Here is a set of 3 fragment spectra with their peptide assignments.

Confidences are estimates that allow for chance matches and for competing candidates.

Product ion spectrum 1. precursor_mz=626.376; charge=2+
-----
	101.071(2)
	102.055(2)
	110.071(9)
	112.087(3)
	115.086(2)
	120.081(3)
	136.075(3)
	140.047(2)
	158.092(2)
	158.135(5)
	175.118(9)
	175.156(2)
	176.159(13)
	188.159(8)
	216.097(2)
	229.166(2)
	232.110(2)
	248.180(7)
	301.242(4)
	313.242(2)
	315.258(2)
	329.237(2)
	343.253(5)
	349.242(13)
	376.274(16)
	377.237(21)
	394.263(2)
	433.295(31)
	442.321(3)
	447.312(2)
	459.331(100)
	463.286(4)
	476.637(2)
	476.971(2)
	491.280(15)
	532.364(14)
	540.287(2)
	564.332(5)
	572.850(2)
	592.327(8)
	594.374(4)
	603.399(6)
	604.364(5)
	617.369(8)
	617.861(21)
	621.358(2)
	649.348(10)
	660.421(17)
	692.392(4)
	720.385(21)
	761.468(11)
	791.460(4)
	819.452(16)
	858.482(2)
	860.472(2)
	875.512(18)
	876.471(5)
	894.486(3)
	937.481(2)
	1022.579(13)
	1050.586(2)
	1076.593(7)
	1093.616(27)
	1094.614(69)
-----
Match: [TMT6plex]-FNTGAVGK[TMT6plex] - firm
Cleavages seen: 7 of 7 | Precursor neutral mass: 1250.737 Da
Interpreted peaks:
120.081  F immonium
216.097  NT internal
349.242  a1
376.274  y1
377.237  b1
433.295  y2
463.286  a2
491.280  b2
532.364  y3
564.332  a3
592.327  b3
603.399  y4
617.369  parent-18^2+
617.861  parent-17^2+
621.358  a4
649.348  b4
660.421  y5
692.392  a5
720.385  b5
761.468  y6
791.460  a6
819.452  b6
875.512  y7
876.471  b7

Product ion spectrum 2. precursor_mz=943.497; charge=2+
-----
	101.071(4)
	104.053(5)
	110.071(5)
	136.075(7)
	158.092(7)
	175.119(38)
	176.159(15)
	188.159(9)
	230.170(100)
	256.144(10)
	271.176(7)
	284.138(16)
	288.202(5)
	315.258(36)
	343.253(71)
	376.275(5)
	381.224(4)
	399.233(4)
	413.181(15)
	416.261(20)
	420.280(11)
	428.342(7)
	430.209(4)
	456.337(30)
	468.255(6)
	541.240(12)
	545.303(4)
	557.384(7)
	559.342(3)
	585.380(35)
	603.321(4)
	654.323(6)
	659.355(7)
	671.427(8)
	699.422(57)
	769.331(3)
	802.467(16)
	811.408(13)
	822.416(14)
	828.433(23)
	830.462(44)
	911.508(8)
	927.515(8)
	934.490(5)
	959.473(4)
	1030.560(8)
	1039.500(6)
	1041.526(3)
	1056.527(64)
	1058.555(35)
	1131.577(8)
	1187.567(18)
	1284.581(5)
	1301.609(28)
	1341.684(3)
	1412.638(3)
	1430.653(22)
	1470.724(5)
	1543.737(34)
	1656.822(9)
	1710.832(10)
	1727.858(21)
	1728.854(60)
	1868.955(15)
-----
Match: [TMT6plex]-LLENMPMPWEQIR - firm
Cleavages seen: 11 of 12 | Precursor neutral mass: 1884.979 Da
Interpreted peaks:
101.071  Q immonium
104.053  M immonium
158.092  y1-17
175.119  y1
230.170  tag ion
256.144  PW-28 internal
271.176  y2-17
284.138  PW internal
288.202  y2
315.258  a1
343.253  b1
399.233  y3-17
413.181  PWE internal
416.261  y3
428.342  a2
456.337  b2
541.240  PWEQ internal
545.303  y4
557.384  a3
585.380  b3
654.323  PWEQI internal
671.427  a4
699.422  b4
769.331  PMPWEQ internal
802.467  a5
811.408  y6-17
828.433  y6
830.462  b5
927.515  b6
934.490  parent-18^2+
959.473  y7
1030.560  a7
1039.500  y8-17
1041.526  b7-17
1056.527  y8
1058.555  b7
1187.567  y9
1284.581  y10-17
1301.609  y10
1341.684  b9
1412.638  y11-18
1430.653  y11
1470.724  b10
1543.737  y12

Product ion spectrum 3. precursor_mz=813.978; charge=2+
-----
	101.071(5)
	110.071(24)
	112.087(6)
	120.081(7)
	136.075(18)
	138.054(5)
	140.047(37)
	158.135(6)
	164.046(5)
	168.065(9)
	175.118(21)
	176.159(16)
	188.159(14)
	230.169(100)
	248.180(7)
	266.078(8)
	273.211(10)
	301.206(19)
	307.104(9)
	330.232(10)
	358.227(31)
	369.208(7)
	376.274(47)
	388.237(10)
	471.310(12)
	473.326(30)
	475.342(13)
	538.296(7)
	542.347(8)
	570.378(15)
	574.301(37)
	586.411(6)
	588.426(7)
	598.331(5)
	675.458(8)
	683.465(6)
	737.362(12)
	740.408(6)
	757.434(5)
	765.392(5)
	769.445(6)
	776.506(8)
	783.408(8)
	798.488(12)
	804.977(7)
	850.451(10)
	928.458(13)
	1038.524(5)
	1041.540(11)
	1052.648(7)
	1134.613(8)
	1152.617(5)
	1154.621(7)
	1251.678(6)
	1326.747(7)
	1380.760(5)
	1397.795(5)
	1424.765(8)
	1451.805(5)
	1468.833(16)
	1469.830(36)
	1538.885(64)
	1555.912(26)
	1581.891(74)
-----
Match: [TMT6plex]-ASADYLTSLVK[TMT6plex] via the M+1 peak - good
Cleavages seen: 9 of 10 | Precursor neutral mass: 1625.941 Da (M+1 peak)
Interpreted peaks:
136.075  Y immonium
230.169  tag ion
273.211  a1
301.206  b1
376.274  y1
388.237  b2
475.342  y2
574.301  b4
588.426  y3
675.458  y4
737.362  b5
776.506  y5
850.451  b6
1038.524  b8
1052.648  y7
Further peaks fit a co-eluting peptide: [TMT6plex]-ETGFTYILPK[TMT6plex], charge 2, m/z 813.98; its peaks: y2 473.326, y3 586.411, b5 765.392, b6 928.458, b7 1041.540, b8 1154.621, b9 1251.678

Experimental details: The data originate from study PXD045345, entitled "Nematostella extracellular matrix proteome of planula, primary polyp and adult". The sample derives from Nematostella vectensis. enzyme=trypsin. Source instrument: Q Exactive.